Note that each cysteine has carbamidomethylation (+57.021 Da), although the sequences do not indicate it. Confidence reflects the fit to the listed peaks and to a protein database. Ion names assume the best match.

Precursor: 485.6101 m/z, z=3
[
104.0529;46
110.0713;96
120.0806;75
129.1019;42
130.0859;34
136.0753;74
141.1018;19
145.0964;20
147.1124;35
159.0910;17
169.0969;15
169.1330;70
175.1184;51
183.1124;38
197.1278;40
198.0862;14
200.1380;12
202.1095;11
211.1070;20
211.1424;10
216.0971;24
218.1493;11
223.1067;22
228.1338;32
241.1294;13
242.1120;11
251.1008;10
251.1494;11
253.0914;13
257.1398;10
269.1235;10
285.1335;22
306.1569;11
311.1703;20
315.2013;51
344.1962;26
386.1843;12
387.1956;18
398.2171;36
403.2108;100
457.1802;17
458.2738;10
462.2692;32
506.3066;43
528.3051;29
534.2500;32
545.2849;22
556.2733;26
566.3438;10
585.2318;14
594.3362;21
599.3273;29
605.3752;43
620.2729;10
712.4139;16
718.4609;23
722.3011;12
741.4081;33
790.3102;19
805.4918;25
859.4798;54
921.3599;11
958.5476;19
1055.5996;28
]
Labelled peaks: immonium H at 110.0713, immonium F at 120.0806, y1-H2O at 129.1019, y1-NH3 at 130.0859, y1 at 147.1124, a2 at 200.1380, b2-NH3 at 211.1070, y2 at 218.1493, b2 at 228.1338, b3-H2O at 311.1703, y3 at 315.2013, internal PVF at 344.1962, internal FIH at 398.2171, y4 at 462.2692, y9²⁺ at 528.3051, internal FIHF at 545.2849, internal PVFIH at 594.3362, y5 at 599.3273, y6 at 712.4139, internal PVFIHF at 741.4081, y7 at 859.4798, y8 at 958.5476, y9 at 1055.5996
Possible sequences:
1) LNTAPVFIHFPAK (99%)
Mods: none; Chemical formula: C71H107N17O16; Theoretical neutral mass: 1453.8082 Da; Backbone bonds with an ion: 10 of 12; Measured neutral mass: 1453.808 Da; Order not fixed by the main ion series: L1-N2, T3-A4

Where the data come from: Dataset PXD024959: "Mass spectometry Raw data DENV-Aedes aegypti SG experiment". Species in the dataset: Aedes aegypti and Dengue virus. Digestion of the proteins employed trypsin.